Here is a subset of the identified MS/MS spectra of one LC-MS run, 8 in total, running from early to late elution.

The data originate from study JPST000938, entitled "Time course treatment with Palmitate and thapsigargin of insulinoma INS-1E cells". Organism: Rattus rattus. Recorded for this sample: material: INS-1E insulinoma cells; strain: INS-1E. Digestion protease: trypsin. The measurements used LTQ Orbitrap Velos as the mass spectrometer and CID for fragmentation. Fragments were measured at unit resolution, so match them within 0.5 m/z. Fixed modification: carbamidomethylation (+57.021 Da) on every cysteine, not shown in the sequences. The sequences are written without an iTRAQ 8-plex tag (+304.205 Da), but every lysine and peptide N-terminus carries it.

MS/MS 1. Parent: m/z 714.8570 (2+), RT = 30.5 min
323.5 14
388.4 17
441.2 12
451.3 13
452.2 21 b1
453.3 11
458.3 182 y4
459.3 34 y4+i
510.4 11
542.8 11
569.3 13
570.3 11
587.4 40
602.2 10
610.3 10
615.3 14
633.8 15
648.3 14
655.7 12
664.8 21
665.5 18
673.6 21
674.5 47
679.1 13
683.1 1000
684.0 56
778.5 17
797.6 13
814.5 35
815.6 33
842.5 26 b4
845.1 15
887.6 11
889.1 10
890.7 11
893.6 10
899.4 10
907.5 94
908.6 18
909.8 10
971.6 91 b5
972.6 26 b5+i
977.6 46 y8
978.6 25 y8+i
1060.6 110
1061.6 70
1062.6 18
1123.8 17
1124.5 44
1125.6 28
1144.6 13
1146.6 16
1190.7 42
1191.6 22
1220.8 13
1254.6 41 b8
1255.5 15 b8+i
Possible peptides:
1) M[Oxidation]YNIEPADR - 99%
Mods: oxidation on M1
Intensity explained: 20%
From protein: Ubiquitin-like modifier activating enzyme 6 (Uba6, A0ABK0LTY5)
Observed mass: 1427.699 Da

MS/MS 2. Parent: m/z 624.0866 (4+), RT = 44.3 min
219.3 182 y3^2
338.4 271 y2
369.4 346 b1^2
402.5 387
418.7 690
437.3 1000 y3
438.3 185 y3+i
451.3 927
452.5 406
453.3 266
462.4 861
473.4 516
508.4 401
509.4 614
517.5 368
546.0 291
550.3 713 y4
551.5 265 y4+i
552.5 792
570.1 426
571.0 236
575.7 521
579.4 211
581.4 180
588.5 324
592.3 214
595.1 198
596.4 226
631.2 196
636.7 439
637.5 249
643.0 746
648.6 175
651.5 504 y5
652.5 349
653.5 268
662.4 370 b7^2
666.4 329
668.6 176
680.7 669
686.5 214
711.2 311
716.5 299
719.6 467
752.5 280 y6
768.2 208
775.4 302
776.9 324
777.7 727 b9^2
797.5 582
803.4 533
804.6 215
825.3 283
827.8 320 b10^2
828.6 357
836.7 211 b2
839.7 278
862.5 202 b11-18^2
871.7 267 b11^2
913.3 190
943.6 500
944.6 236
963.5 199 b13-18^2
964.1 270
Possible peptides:
1) KVSPESSDDTSTTIVYR - 99%
Mods: only the fixed ones
Intensity explained: 25%
From protein: Isoform 2 of Glutaminase kidney isoform, mitochondrial (Gls, P13264-2)
Observed mass: 2492.317 Da

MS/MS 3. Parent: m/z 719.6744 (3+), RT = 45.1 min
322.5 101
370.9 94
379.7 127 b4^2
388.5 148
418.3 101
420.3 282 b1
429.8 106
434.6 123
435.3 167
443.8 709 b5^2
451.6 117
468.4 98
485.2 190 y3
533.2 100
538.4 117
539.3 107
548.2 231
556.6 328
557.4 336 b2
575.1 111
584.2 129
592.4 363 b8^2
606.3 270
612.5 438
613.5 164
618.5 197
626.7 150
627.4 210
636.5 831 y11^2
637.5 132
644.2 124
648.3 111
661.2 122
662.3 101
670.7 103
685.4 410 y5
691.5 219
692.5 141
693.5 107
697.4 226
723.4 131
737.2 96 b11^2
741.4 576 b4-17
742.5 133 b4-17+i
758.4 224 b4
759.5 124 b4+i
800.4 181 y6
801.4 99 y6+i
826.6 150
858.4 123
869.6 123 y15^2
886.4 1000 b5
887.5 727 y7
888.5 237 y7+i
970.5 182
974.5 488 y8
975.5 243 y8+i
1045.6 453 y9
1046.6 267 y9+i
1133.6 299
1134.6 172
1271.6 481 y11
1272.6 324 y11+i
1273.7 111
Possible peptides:
1) DHSNQPEASSDSIFYR - 99%
Mods: only the fixed ones
Intensity explained: 59%
From protein: Similar to human chromosome 6 open reading frame 132 (C9h6orf132, A0A8I6A9H1)
Observed mass: 2156.001 Da

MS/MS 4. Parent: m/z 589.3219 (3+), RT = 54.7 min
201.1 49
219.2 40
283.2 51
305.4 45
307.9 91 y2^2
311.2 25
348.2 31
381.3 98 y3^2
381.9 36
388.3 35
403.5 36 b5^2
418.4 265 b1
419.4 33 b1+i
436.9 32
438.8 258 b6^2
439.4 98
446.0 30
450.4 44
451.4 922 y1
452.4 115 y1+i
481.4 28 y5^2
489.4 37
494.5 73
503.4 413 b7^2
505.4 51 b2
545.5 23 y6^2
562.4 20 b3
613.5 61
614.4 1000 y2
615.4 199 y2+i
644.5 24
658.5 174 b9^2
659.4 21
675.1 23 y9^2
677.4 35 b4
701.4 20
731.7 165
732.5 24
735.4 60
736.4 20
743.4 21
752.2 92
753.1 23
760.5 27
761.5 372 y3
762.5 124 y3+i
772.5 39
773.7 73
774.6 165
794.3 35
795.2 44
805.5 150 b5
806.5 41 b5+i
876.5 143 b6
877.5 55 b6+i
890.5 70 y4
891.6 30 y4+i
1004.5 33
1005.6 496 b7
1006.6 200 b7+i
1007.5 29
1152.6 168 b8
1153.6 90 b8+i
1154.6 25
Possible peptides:
1) LSGDQAEFYK - 99%
Mods: only the fixed ones
Intensity explained: 78%
Observed mass: 1764.944 Da

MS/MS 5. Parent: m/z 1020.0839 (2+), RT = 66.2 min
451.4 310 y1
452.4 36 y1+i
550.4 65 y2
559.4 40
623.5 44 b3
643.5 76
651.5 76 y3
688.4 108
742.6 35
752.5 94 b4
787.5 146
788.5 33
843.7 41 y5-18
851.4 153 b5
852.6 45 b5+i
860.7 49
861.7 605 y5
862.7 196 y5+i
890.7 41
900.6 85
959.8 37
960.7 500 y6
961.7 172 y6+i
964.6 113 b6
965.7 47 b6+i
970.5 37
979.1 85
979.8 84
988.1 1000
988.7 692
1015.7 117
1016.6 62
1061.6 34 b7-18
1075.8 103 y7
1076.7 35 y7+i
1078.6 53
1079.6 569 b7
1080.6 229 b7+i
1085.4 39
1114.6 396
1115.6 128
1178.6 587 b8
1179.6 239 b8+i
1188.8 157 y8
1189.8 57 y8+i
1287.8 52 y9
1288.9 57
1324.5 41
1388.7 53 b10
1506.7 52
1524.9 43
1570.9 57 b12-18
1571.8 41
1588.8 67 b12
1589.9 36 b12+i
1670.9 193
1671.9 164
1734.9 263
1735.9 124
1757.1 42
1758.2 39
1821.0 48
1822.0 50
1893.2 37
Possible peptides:
1) GM[Oxidation]NEVLDVPLTVK - 99%
Mods: oxidation on M2
Intensity explained: 51%
From protein: tRNA-dihydrouridine(47) synthase [NAD(P)(+)]-like (Dus3l, Q3KRC5)
Observed mass: 2038.153 Da

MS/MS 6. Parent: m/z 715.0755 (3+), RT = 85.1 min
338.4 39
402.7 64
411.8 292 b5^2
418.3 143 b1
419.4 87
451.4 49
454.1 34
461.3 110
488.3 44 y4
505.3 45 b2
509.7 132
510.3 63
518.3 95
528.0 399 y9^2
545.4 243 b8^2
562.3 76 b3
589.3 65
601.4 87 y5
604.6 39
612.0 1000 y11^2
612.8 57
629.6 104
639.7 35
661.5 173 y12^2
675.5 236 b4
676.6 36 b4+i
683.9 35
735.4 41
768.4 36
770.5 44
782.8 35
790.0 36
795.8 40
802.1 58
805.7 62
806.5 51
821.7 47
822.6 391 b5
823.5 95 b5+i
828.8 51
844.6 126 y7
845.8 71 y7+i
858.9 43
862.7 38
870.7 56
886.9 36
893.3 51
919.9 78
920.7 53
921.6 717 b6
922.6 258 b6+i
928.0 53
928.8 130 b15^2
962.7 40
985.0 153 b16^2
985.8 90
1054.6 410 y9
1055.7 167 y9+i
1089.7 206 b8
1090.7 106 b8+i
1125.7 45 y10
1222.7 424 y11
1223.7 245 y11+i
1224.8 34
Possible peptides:
1) LSGIM[Oxidation]VPAPIQDLEALR - 99%
Mods: oxidation on M5
Intensity explained: 75%
From protein: Ataxin-10 (Atxn10, Q9ER24)
Observed mass: 2142.205 Da

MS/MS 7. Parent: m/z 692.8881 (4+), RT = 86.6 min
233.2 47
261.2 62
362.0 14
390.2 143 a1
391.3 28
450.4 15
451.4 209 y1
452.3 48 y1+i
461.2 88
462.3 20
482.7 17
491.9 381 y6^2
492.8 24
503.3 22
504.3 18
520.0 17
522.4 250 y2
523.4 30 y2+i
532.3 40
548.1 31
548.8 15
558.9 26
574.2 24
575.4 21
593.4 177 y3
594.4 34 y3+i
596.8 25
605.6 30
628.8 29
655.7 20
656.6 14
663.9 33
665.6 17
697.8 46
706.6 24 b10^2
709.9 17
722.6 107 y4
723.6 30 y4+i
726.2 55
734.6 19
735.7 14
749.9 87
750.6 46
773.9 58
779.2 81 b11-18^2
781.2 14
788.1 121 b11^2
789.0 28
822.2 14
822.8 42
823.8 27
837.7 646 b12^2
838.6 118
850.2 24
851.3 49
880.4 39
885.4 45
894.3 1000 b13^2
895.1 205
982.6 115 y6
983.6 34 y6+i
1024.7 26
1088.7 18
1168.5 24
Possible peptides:
1) LVEDIGHELTYVLPYEAAK - 99%
Mods: only the fixed ones
Intensity explained: 67%
From protein: P-type phospholipid transporter (Abca1, A0A8I5ZLK5)
Observed mass: 2767.523 Da

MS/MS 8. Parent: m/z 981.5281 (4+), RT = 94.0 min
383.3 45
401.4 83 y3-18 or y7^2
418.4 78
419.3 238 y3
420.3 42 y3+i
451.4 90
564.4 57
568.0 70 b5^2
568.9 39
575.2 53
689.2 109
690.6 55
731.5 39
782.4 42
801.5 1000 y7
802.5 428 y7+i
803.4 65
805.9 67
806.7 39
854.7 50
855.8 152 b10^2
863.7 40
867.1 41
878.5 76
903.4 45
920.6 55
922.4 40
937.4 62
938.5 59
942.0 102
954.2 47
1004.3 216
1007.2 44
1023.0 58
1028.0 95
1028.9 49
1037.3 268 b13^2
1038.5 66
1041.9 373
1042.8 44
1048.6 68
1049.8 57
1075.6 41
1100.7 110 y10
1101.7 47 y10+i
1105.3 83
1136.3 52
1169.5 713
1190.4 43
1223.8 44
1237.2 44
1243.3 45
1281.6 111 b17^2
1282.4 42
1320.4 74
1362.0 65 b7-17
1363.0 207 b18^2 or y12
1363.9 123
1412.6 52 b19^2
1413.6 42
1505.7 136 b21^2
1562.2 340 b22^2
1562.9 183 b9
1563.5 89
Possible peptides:
1) QAVKVPFALFESFPEDFYVEGLPEGVPFR - 90%
Mods: only the fixed ones
Intensity explained: 48%
From protein: General transcription factor II-I (Gtf2i, Q5U2Y1)
Observed mass: 3922.083 Da